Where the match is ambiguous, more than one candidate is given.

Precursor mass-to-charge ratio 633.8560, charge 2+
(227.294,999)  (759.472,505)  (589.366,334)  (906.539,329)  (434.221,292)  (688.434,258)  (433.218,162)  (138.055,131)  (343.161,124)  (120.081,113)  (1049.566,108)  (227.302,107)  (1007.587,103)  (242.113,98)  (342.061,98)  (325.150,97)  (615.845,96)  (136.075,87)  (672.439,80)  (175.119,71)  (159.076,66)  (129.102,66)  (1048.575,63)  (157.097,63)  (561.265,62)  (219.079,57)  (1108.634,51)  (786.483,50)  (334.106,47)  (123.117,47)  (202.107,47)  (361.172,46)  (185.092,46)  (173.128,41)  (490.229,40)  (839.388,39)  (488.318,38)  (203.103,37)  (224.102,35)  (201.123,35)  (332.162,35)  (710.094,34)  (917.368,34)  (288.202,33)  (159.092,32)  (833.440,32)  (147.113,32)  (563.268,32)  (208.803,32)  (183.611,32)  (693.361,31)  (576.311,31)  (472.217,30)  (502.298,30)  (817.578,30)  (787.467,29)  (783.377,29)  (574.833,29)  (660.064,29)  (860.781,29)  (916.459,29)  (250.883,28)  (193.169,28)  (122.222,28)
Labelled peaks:
ion	m/z
y1 +R	175.119
y2 +L	288.202
y4 +SI	488.318
y5 +T	589.366
y6 +V	688.434
y7 +A	759.472
y8 +F	906.539
y9 +T	1007.587
y10 +T	1108.634
b2 +GT	159.076
b4 +TT	361.172
b3-H2O	242.113
b4-H2O	343.161
b5-H2O	490.229
b6-H2O	561.265
imm(F)	120.081
Sequence: GTTTFAVTSILR
Estimated confidence: confident, 99%
Other possibilities: none
PTMs: none | Formula: C56H95N15O18 | Monoisotopic mass: 1265.6980 Da | Mass error: -0.4 ppm | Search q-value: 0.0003 | Observed mass: 1265.697 Da | Specificity: one end was not made by the enzyme

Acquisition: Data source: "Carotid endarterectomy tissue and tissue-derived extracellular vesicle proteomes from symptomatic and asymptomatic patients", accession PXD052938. The sample was sourced from Homo sapiens. enzyme=trypsin. Acquisition details: instrument Orbitrap Exploris 480, fragmentation HCD.